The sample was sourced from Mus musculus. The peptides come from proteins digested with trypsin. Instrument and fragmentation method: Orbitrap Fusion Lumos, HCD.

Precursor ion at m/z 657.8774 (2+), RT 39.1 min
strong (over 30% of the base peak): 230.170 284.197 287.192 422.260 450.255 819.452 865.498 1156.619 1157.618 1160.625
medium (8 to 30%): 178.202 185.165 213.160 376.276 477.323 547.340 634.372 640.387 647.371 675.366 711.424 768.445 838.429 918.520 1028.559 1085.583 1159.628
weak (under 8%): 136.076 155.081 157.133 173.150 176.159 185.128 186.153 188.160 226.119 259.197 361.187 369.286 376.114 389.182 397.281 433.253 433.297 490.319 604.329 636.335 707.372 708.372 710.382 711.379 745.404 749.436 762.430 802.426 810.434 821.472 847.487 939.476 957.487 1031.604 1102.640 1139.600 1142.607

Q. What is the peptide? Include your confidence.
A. (+229.16)-GYPGAYTK(+229.16)
Reliability: 0.99
Alternative assignments: -

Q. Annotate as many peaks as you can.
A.
376.276: y_1
477.323: y_2
640.387: y_3
711.424: y_4
768.445: y_5
865.498: y_6
433.253: y_6^2
1028.559: y_7
287.192: b_1
450.255: b_2
604.329: b_4
675.366: b_5
838.429: b_6
939.476: b_7
847.487: y_6-H2O
259.197: a_1
422.260: a_2
647.371: a_5
810.434: a_6
155.081: int(PG)
226.119: int(PGA)
389.182: int(YPGA)
136.076: imm Y
230.170: tag ion

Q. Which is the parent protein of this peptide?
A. Trifunctional purine biosynthetic protein adenosine-3 (Gart, Q64737), residues 343 to 350.